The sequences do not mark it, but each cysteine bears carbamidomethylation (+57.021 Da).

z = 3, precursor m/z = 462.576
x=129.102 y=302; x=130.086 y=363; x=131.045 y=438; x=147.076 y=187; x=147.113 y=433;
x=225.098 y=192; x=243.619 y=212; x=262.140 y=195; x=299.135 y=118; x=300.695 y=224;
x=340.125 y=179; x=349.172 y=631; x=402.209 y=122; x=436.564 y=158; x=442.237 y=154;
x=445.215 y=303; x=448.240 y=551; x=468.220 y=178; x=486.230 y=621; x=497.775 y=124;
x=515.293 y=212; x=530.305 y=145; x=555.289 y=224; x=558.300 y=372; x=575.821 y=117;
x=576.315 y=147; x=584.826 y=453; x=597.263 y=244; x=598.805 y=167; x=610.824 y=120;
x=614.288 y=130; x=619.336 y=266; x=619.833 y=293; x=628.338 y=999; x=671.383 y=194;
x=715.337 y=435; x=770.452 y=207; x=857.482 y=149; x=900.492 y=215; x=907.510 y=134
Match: [+43.0058]-SSARILTQHSDK [probable]
Modified residues: carbamylation on the N-terminus | Calculated monoisotopic mass: 1384.7059 Da | Bond coverage: 10 of 11 | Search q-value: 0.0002 | Protein's organism: Trichoplusia ni | Measured neutral mass: 1384.706 Da | Residues whose order the peaks leave open: A3-R4
Annotated peaks: 147.113 = y1 | 262.140 = y2 | 349.172 = y3 | 486.230 = y4 | 243.619 = y4++ | 614.288 = y5 | 715.337 = y6 | 584.826 = y10++ | 628.338 = y11++ | 131.045 = b1 | 445.215 = b4 | 558.300 = b5 | 671.383 = b6 | 900.492 = b8 | 129.102 = y1-H2O | 130.086 = y1-NH3 | 468.220 = y4-H2O | 597.263 = y5-NH3 | 299.135 = y5-NH3++ | 575.821 = y10-H2O++ | 576.315 = y10-NH3++ | 619.336 = y11-H2O++ | 619.833 = y11-NH3++ | 442.237 = b8-NH3++ | 530.305 = a5 | 225.098 = internal HS | 340.125 = internal HSD

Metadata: Derived from Trichoplusia ni. Conditions of this sample: strain: High Five cells; material: purified recombinant human UBR4/KCMF1/CALM1 complex with copurified insect proteins; extract: HisTrap affinity and size-exclusion purification. The protease here was trypsin. How were the spectra acquired? On Orbitrap Exploris 480, using HCD.